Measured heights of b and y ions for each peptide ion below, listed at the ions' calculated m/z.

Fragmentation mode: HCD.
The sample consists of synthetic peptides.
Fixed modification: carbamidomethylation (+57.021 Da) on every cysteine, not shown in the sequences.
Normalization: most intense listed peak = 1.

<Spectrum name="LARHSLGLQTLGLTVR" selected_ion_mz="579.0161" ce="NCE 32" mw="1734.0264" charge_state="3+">
<productMz>175.119 185.128 239.648 274.187 283.164 329.716 339.706 341.230 368.217 375.235 424.759 478.288 488.319 488.788 539.312 545.341 565.320 595.854 624.365 658.425 678.405 735.426 759.472 775.960 848.510 887.531 976.569 1057.636 1077.616</productMz>
<h>0.171 0.045 0.013 0.022 0.086 0.023 0.060 0.044 0.425 0.119 0.319 0.068 0.103 0.514 0.212 1.000 0.105 0.028 0.048 0.457 0.144 0.342 0.647 0.010 0.334 0.219 0.065 0.061 0.019</h>
<label>"y1" "b2" "b4++" "y2" "b5++" "y6++" "b6++" "b3" "b7++" "y3" "b8++" "b4" "y4" "b9++" "b10++" "y5" "b5" "b11++" "b12++" "y6" "b6" "b7" "y7" "y14++" "b8" "y8" "b9" "y10" "b10"</label>
</Spectrum>

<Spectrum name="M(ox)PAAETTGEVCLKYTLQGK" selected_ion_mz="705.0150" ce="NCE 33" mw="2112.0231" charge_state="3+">
<productMz>147.113 204.134 245.095 316.133 332.193 387.170 445.277 546.325 555.802 605.337 698.369 709.388 748.893 799.416 863.938 899.456 934.975 950.567 1110.598</productMz>
<h>1.000 0.773 0.656 0.492 0.169 0.188 0.116 0.418 0.173 0.160 0.888 0.719 0.445 0.761 0.398 0.619 0.388 0.308 0.580</h>
<label>"y1" "y2" "b2" "b3" "y3" "b4" "y4" "y5" "y9++" "y10++" "y12++" "y6" "y13++" "y14++" "y15++" "y16++" "y17++" "y8" "y9"</label>
</Spectrum>

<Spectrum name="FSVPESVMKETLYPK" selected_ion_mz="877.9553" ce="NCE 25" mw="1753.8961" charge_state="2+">
<productMz>147.113 235.108 244.166 334.176 407.229 560.271 598.323 621.361 711.371 750.403 760.905 804.421 804.903 1009.539 1108.607 1134.550 1195.639 1235.598 1324.682 1348.682 1421.734 1511.745</productMz>
<h>0.022 0.050 0.246 0.009 0.050 0.011 0.028 0.017 1.000 0.021 0.130 0.025 0.009 0.062 0.029 0.020 0.025 0.011 0.021 0.024 0.240 0.091</h>
<label>"y1" "b2" "y2" "b3" "y3" "b5" "y10++" "y5" "y12++" "y6" "y13++" "y14++" "b14++" "y8" "y9" "b10" "y10" "b11" "y11" "b12" "y12" "b13"</label>
</Spectrum>

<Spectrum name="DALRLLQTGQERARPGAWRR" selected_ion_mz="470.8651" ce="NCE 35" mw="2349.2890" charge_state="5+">
<productMz>175.119 187.071 228.632 285.174 300.155 323.183 323.854 331.220 341.716 371.709 375.888 405.745 418.902 449.760 456.257 461.256 461.589 480.596 485.278 514.278 517.299 536.969 556.964 563.329 569.341 594.659 613.330 632.354 645.358 682.425 742.411 810.483</productMz>
<h>0.629 0.258 0.115 0.046 0.009 0.005 0.011 0.005 0.009 0.105 0.041 0.006 0.009 0.013 0.445 0.024 0.020 0.221 0.028 1.000 0.023 0.188 0.877 0.019 0.318 0.133 0.009 0.077 0.011 0.109 0.024 0.012</h>
<label>"y1" "b2" "b4++" "b5++" "b3" "y5++" "y8+++" "y2" "b6++" "y6++" "y9+++" "b7++" "y10+++" "y7++" "b4" "b12+++" "y11+++" "y12+++" "y8++" "y13+++" "y3" "b14+++" "y14+++" "y9++" "b5" "y15+++" "b11++" "y16+++" "y5" "b6" "y6" "b7"</label>
</Spectrum>

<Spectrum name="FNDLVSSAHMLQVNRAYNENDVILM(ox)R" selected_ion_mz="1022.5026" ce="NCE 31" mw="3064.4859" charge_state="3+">
<productMz>175.119 262.119 377.146 490.230 548.323 589.298 647.391 755.378 861.933 876.461 925.963 971.458 982.505 1005.503 1048.025 1102.499 1116.554 1119.546 1152.073 1195.589 1210.058 1215.583 1239.105 1288.639 1316.135 1345.181 1402.695</productMz>
<h>0.089 0.201 1.000 0.283 0.020 0.074 0.113 0.018 0.045 0.061 0.059 0.051 0.101 0.020 0.128 0.043 0.177 0.021 0.107 0.165 0.039 0.024 0.511 0.195 0.034 0.028 0.048</h>
<label>"y1" "b2" "b3" "b4" "y4" "b5" "y5" "y12++" "y14++" "y7" "y15++" "b9" "y16++" "y8" "y17++" "b10" "y18++" "y9" "y19++" "y20++" "b21++" "b11" "y21++" "y22++" "b23++" "y23++" "y24++"</label>
</Spectrum>

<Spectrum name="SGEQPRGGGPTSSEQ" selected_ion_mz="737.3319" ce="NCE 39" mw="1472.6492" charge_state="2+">
<productMz>145.061 147.076 274.103 276.119 363.151 402.162 450.183 462.220 512.744 648.284 655.316 712.337 769.359 826.380 975.449 1024.481 1072.502 1111.513 1198.545 1200.560 1327.587</productMz>
<h>0.174 1.000 0.264 0.073 0.039 0.081 0.022 0.032 0.031 0.021 0.122 0.044 0.085 0.348 0.029 0.167 0.413 0.116 0.104 0.023 0.171</h>
<label>"b2" "y1" "b3" "y2" "y3" "b4" "y4" "b10++" "b11++" "y6" "b6" "b7" "b8" "b9" "y10" "b11" "y11" "b12" "b13" "y12" "b14"</label>
</Spectrum>

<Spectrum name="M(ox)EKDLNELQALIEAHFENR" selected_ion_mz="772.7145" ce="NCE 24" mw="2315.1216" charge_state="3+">
<productMz>175.119 277.085 289.162 418.204 451.709 508.251 559.263 564.793 565.273 594.782 600.312 651.324 664.341 702.332 707.866 902.411 956.482 1014.491 1015.496 1128.580 1199.617</productMz>
<h>0.241 0.153 0.241 0.115 0.123 0.170 0.311 0.177 0.228 1.000 0.128 0.344 0.115 0.443 0.230 0.605 0.230 0.271 0.482 0.187 0.193</h>
<label>"y1" "b2" "y2" "y3" "y7++" "y8++" "b9++" "y9++" "y4" "b10++" "y10++" "b11++" "y11++" "y5" "b12++" "y7" "y16++" "b17++" "y8" "y9" "y10"</label>
</Spectrum>

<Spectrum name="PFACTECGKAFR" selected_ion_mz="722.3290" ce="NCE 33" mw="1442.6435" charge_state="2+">
<productMz>175.119 245.128 316.166 322.187 369.689 393.224 476.196 484.735 521.319 564.750 577.244 578.341 600.268 673.803 706.286 738.372 866.317 867.414 968.462 1051.434 1122.471 1128.492 1199.530 1269.539 1346.598</productMz>
<h>0.144 0.638 0.382 0.076 0.009 0.161 0.090 0.036 0.043 0.217 0.017 0.165 0.368 0.342 0.035 0.332 0.015 0.303 0.557 0.021 0.021 0.603 1.000 0.021 0.266</h>
<label>"y1" "b2" "b3" "y2" "y6++" "y3" "b4" "y8++" "y4" "y9++" "b5" "y5" "y10++" "y11++" "b6" "y6" "b7" "y7" "y8" "b9" "b10" "y9" "y10" "b11" "y11"</label>
</Spectrum>

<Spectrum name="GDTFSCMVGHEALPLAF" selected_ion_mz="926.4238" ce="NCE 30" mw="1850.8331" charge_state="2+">
<productMz>166.086 173.056 237.123 274.103 350.207 421.172 447.260 560.344 611.237 646.755 668.234 703.297 751.824 799.275 808.366 843.884 897.483 954.504 1053.573 1092.424 1221.466 1292.503 1344.644 1405.588 1615.724</productMz>
<h>0.171 0.010 0.281 0.076 0.061 0.015 1.000 0.070 0.031 0.070 0.018 0.054 0.332 0.016 0.033 0.047 0.014 0.021 0.016 0.084 0.212 0.519 0.020 0.959 0.031</h>
<label>"y1" "b2" "y2" "b3" "y3" "b4" "y4" "y5" "b11++" "b12++" "b6" "b13++" "b14++" "b7" "b15++" "b16++" "y8" "y9" "y10" "b10" "b11" "b12" "y12" "b13" "b15"</label>
</Spectrum>

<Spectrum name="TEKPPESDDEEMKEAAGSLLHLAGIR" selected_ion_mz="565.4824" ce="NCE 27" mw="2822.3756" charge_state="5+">
<productMz>175.119 228.626 231.098 277.153 288.203 333.706 341.674 345.224 359.193 369.893 390.248 416.262 442.703 446.790 456.245 479.284 490.306 500.217 518.817 522.964 529.346 549.235 553.298 554.335 564.738 565.979 572.914 589.854 608.993 629.260 647.335 654.375 666.405 682.341 685.677 694.780 714.688 718.423 757.702 765.686 779.489 783.943 790.053 822.404 846.067 848.464 858.867 884.400 892.573 922.896 966.412 970.499 999.427 1022.954 1036.626 1128.469 1257.512 1388.552</productMz>
<h>0.076 0.024 0.406 0.029 0.014 0.355 0.295 0.116 0.054 0.017 0.113 0.367 0.076 0.047 0.071 0.088 0.076 0.085 0.245 0.300 0.451 0.033 0.061 0.312 0.031 0.196 0.022 0.315 0.269 0.049 0.411 0.369 0.357 0.172 0.432 0.018 1.000 0.107 0.099 0.016 0.068 0.037 0.202 0.411 0.018 0.029 0.036 0.027 0.017 0.015 0.044 0.017 0.020 0.021 0.014 0.016 0.027 0.015</h>
<label>"y1" "b4++" "b2" "b5++" "y2" "y6++" "b6++" "y3" "b3" "y11+++" "y7++" "y4" "b8++" "y8++" "b4" "y14+++" "y9++" "b9++" "y10++" "y15+++" "y5" "b14+++" "b5" "y11++" "b10++" "y16+++" "b15+++" "y12++" "y17+++" "b11++" "y18+++" "y13++" "y6" "b6" "y19+++" "b12++" "y20+++" "y14++" "y21+++" "b21+++" "y7" "y15++" "y22+++" "y23+++" "b24+++" "y16++" "b15++" "b8" "y8" "b17++" "b18++" "y18++" "b9" "b19++" "y10" "b10" "b11" "b12"</label>
</Spectrum>

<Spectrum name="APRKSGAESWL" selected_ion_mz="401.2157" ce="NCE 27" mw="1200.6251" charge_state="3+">
<productMz>132.102 169.097 227.150 270.666 299.177 318.181 325.198 334.696 399.217 442.733 453.293 535.773 540.325 597.347 668.384 797.426 884.458</productMz>
<h>1.000 0.018 0.011 0.013 0.022 0.018 0.029 0.047 0.244 0.601 0.028 0.662 0.031 0.049 0.083 0.234 0.176</h>
<label>"y1" "b2" "b4++" "b5++" "b6++" "y2" "b3" "b7++" "b8++" "b9++" "b4" "b10++" "b5" "b6" "b7" "b8" "b9"</label>
</Spectrum>